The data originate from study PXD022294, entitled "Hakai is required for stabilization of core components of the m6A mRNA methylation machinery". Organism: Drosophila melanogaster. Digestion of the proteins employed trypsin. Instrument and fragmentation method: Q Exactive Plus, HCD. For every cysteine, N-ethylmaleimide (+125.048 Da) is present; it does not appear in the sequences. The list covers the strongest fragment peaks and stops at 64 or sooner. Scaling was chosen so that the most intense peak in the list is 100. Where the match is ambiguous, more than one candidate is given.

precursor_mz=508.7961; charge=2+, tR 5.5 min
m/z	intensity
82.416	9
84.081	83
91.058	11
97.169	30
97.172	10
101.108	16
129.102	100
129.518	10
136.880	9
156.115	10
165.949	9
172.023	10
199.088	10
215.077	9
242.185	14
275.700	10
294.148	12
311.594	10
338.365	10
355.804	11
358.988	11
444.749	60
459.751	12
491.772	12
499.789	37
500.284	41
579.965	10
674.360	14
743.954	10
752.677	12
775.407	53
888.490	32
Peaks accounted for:
674.360 → y5
775.407 → y6
888.490 → y7
444.749 → y7^2
242.185 → b2
129.102 → y1-H2O
101.108 → a1
499.789 → precursor-H2O^2
500.284 → precursor-NH3^2
84.081 → K-NH3 immonium
What it could be: {"KLTNEQRK": 0.90}
Formula: C42H77N15O14; Calculated mass: 1015.5774 Da; Mass error: +0.2 ppm; Intensity explained: 65%; Bonds covered: 3 of 7; From protein: Large ribosomal subunit protein uL18 (RpL5, Q9W5R8); Organism: Drosophila melanogaster; Observed mass: 1015.578 Da; Order taken from the database: N4-K8